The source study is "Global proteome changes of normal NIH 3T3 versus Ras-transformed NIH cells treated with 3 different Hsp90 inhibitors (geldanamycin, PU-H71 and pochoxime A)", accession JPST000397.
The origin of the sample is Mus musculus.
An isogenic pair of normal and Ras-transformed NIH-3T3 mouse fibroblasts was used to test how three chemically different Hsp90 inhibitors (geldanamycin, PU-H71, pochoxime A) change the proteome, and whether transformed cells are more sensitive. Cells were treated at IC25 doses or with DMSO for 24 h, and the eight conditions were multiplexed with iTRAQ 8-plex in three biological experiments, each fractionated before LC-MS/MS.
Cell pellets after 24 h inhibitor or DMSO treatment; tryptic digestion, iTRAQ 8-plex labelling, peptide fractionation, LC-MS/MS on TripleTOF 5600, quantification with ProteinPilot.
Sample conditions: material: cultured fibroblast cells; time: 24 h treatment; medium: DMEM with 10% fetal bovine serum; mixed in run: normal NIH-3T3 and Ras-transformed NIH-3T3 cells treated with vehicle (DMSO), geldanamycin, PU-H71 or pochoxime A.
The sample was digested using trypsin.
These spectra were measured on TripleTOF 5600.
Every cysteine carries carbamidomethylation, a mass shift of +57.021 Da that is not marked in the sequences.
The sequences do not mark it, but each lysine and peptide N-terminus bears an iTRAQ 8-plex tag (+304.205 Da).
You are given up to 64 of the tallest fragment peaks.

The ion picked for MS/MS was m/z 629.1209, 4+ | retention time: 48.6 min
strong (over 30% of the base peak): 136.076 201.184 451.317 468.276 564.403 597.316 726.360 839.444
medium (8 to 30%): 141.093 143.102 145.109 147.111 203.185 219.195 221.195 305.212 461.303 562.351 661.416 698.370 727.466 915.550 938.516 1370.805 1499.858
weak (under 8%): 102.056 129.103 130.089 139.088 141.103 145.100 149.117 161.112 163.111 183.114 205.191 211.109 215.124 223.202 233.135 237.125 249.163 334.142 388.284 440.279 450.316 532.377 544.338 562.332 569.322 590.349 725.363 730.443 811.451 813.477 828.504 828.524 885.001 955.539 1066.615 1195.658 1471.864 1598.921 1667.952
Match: YEEIVKEVSTYIK 99%
Modifications: only the fixed ones
Chemical formula: C95[13C]21H189N24[15N]3O33
Precursor error: -0.5 ppm
Cleavages seen: 12 of 12
Species: Mus musculus
Neutral mass: 2512.454 Da
Order not fixed by the main ion series: none
Matched peaks: b3 = 726.360, y1 = 451.317, b4 = 839.444, Imm-Y = 136.076, y2 = 564.403, b1 = 468.276, b2 = 597.316, b7 = 1499.858, whole tag = 305.212, b5 = 938.516, b6 = 1370.805, internal VKE = 661.416, y5 = 915.550, y3 = 727.466, a3 = 698.370, internal KE = 562.351, a1 = 440.279, a4 = 811.451, a2 = 569.322, b8 = 1598.921, Imm-E = 102.056, internal VK = 532.377, b10-H2O(2+) = 885.001, y4 = 828.504, a7 = 1471.864, b9-H2O = 1667.952, internal KE-H2O = 544.338